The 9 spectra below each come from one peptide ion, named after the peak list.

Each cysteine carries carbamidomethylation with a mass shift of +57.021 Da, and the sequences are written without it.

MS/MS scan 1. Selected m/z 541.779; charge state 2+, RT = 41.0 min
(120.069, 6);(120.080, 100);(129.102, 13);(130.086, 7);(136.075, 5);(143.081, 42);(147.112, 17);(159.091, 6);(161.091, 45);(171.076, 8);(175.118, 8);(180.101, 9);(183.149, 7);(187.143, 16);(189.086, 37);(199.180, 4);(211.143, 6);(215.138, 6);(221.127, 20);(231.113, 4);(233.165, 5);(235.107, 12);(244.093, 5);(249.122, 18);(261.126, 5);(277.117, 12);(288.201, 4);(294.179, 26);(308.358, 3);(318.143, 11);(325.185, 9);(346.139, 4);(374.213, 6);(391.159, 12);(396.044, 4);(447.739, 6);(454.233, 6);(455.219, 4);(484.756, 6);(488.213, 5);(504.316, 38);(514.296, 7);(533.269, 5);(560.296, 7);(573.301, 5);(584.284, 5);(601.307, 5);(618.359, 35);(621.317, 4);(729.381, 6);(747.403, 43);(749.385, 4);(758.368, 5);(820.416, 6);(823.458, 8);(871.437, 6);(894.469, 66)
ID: STFENPIFK
ID confidence: secure, 99%
Ions assigned: 120.080 is imm(F), 129.102 is y1-18, 130.086 is y1-17, 147.112 is y1, 161.091 is a2, 171.076 is b2-18, 183.149 is PI-28 internal, 189.086 is b2, 211.143 is PI internal, 221.127 is TF-28 internal, 231.113 is TF-18 internal, 244.093 is EN internal, 249.122 is TF internal, 277.117 is FE internal, 294.179 is y2, 318.143 is b3-18, 325.185 is NPI internal, 391.159 is FEN internal, 447.739 is y7(2+), 488.213 is FENP internal, 504.316 is y4, 533.269 is parent-17(2+), 618.359 is y5, 747.403 is y6, 894.469 is y7

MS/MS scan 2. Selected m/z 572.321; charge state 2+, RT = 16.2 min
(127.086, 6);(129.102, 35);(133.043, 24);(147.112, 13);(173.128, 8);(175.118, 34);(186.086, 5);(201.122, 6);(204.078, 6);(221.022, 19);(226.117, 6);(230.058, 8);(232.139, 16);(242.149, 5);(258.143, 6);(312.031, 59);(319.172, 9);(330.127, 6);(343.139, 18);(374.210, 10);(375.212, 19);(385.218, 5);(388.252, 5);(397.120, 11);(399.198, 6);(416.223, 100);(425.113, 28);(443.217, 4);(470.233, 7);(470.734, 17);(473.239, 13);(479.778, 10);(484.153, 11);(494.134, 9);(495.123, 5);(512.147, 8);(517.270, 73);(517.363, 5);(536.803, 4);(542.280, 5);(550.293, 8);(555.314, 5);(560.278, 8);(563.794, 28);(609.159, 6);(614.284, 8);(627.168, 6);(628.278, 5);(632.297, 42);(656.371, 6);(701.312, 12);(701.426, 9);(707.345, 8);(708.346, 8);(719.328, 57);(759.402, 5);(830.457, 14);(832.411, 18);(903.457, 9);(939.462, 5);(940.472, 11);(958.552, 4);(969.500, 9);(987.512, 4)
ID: ANKEAELLQK
ID confidence: probable, 90%
Ions assigned: 129.102 is y1-18, 147.112 is y1, 186.086 is b2, 258.143 is y2-17, 388.252 is y3, 443.217 is b4, 479.778 is y8(2+), 536.803 is y9(2+), 830.457 is y7, 958.552 is y8

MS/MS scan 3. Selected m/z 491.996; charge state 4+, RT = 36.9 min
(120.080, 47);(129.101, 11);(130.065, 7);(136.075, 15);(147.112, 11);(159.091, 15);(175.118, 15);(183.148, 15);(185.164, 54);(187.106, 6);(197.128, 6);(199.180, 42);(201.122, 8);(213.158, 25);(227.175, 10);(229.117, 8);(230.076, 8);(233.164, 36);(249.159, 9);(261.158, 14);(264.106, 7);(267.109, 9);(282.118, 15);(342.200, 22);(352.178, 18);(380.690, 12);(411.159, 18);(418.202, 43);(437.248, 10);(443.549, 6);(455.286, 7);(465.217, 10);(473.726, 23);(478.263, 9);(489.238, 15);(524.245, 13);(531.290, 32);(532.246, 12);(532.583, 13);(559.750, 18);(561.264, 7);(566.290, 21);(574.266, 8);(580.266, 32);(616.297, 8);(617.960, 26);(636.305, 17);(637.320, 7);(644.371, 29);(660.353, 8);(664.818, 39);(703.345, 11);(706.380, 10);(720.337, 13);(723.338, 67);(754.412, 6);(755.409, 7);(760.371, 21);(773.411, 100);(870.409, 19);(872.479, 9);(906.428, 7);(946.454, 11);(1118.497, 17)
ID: ILGSHEPIGDWGHEYVR
ID confidence: secure, 99%
Ions assigned: 136.075 is imm(Y), 159.091 is imm(W), 175.118 is y1, 199.180 is a2, 227.175 is b2, 264.106 is GSH-18 internal, 282.118 is GSH internal, 352.178 is y5(2+), 380.690 is y6(2+), 411.159 is GSHE internal, 437.248 is y3, 443.549 is y11(3+), 465.217 is y7-17(2+), 473.726 is y7(2+), 532.246 is y13(3+), 532.583 is y13(3+) isotope, 559.750 is y9(2+), 561.264 is y14(3+), 566.290 is y4, 580.266 is y15(3+), 616.297 is y10(2+), 617.960 is y16(3+), 637.320 is b6, 664.818 is y11(2+), 703.345 is y5, 720.337 is y12-18(2+), 760.371 is y6, 946.454 is y7, 1118.497 is y9

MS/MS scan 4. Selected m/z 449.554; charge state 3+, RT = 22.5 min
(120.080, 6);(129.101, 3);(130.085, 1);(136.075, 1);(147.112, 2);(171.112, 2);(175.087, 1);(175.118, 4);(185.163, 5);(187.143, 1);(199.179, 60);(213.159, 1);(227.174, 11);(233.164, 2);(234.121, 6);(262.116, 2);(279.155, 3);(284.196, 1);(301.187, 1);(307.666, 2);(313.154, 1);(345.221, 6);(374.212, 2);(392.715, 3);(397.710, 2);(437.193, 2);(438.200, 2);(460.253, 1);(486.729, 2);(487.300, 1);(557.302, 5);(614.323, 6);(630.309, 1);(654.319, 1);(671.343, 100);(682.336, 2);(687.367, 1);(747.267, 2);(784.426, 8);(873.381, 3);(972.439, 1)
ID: NFIVNECHVSK
ID confidence: probable, 90%
Ions assigned: 120.080 is imm(F), 129.101 is y1-18, 130.085 is y1-17, 147.112 is y1, 234.121 is a2, 262.116 is b2, 437.193 is y7(2+), 486.729 is y8(2+), 630.309 is y5, 873.381 is y7, 972.439 is y8

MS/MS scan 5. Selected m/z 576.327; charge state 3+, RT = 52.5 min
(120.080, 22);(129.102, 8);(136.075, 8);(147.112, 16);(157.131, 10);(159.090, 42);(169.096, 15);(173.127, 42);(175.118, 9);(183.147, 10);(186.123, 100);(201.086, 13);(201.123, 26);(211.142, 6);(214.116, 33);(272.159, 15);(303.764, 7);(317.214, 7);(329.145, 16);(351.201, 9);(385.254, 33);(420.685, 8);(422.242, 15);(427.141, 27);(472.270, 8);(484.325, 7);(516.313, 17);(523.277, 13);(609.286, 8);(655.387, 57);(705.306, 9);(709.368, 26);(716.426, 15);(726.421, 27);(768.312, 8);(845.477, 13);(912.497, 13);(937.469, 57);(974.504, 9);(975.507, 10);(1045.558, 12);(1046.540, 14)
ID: SLALSPLAEESIAQGIK
ID confidence: probable, 90%
Ions assigned: 129.102 is y1-18, 147.112 is y1, 173.127 is a2, 201.123 is b2, 272.159 is b3, 317.214 is y3, 472.270 is b5, 516.313 is y5, 523.277 is y10(2+), 716.426 is y7, 845.477 is y8, 974.504 is y9, 975.507 is y9 isotope, 1045.558 is y10

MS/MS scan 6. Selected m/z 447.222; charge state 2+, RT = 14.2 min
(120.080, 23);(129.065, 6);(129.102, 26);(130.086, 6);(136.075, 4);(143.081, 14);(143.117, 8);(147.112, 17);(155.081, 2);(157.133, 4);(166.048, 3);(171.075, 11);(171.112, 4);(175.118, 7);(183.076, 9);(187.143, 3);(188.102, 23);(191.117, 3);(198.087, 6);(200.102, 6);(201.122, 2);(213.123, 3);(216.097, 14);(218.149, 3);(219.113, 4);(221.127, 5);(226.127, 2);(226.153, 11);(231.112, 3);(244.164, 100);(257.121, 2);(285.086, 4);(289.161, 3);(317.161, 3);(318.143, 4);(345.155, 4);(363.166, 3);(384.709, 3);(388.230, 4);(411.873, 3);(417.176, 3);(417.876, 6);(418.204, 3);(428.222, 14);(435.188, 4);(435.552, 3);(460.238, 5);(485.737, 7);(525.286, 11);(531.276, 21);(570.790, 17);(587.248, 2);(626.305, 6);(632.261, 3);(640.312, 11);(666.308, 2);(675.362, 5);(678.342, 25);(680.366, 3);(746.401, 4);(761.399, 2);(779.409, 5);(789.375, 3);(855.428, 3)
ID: NTFATDPK
ID confidence: secure, 99%
Ions assigned: 120.080 is imm(F), 129.102 is y1-18, 130.086 is y1-17, 147.112 is y1, 188.102 is a2, 191.117 is FA-28 internal, 198.087 is b2-18, 216.097 is b2, 219.113 is FA internal, 226.153 is y2-18, 244.164 is y2, 345.155 is b3-18, 363.166 is b3, 417.176 is b4-17, 435.188 is FATD internal, 460.238 is y4, 531.276 is y5, 632.261 is b6-18, 678.342 is y6

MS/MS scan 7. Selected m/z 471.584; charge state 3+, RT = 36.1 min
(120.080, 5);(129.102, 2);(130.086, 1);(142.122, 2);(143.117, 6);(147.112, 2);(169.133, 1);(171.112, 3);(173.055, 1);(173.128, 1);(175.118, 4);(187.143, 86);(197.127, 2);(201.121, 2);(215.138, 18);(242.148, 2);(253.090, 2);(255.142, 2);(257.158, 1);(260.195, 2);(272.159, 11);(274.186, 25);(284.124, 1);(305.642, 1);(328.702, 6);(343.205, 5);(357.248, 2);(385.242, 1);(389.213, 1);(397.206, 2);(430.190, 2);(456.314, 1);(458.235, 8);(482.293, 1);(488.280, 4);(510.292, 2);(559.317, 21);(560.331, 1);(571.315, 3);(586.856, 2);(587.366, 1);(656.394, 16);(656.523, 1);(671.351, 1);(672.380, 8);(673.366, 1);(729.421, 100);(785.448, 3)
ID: LSDNPTLTIDAPR
ID confidence: probable, 90%
Ions assigned: 173.128 is a2, 175.118 is y1, 201.121 is b2, 255.142 is y2-17, 343.205 is y3, 430.190 is b4, 458.235 is y4, 571.315 is y5, 785.448 is y7

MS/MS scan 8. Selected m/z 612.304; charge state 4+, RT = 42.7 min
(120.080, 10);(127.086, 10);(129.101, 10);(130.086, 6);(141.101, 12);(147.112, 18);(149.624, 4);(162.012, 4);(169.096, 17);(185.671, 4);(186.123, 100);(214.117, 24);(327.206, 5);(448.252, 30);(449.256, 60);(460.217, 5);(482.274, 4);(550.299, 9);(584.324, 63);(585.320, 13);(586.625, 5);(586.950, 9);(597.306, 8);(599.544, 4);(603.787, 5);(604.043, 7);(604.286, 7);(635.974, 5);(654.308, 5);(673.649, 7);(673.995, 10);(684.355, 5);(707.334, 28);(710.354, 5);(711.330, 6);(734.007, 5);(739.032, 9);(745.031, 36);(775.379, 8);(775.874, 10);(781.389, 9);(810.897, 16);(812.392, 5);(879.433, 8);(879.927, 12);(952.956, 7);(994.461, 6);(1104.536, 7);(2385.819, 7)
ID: NVLTNFHAMSMTHDKLCSIVK
ID confidence: probable, 90%
Ions assigned: 120.080 is imm(F), 129.101 is y1-18, 130.086 is y1-17, 147.112 is y1, 186.123 is a2, 214.117 is b2, 327.206 is b3, 460.217 is CSIV internal, 550.299 is y9(2+), 586.625 is y15(3+), 673.649 is y17(3+), 707.334 is y18(3+), 745.031 is y19(3+), 775.379 is y13(2+), 775.874 is y13(2+) isotope, 810.897 is y14(2+), 879.433 is y15(2+), 952.956 is y16(2+)

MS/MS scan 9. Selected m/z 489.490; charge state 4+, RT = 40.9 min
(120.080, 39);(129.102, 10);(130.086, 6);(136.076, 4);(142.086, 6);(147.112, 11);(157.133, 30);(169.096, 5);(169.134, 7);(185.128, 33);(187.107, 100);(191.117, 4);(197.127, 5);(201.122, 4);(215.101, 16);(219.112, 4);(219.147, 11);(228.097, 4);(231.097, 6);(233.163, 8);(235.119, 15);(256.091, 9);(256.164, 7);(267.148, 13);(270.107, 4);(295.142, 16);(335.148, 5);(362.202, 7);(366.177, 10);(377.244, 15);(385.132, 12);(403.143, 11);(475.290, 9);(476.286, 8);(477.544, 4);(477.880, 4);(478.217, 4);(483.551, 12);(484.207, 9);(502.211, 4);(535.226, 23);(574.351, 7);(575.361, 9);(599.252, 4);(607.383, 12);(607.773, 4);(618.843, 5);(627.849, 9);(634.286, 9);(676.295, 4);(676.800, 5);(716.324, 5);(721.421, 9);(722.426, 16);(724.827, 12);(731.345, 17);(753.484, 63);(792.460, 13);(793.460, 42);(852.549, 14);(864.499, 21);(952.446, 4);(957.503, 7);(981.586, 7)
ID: IFFVPHFDHNCLSGHK
ID confidence: probable, 90%
Ions assigned: 120.080 is imm(F), 129.102 is y1-18, 130.086 is y1-17, 147.112 is y1, 233.163 is a2, 267.148 is y2-17, 362.202 is b6-18(2+), 483.551 is y12(3+), 599.252 is y10-17(2+), 607.773 is y10(2+), 676.295 is y11(2+), 676.800 is y11(2+) isotope, 716.324 is y12-17(2+), 724.827 is y12(2+), 952.446 is y8

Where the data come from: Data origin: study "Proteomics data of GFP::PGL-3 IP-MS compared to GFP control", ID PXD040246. The sample was sourced from Caenorhabditis elegans. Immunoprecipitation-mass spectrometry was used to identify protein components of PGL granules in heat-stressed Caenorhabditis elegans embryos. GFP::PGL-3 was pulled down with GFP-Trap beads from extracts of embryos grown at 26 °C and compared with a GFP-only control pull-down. Recorded for this sample: material: embryos; treatment: heat stress (26 °C); extract: GFP-Trap immunoprecipitation. Digestion protease: trypsin. Peptides were fragmented with HCD and the spectra were recorded on Orbitrap Exploris 480.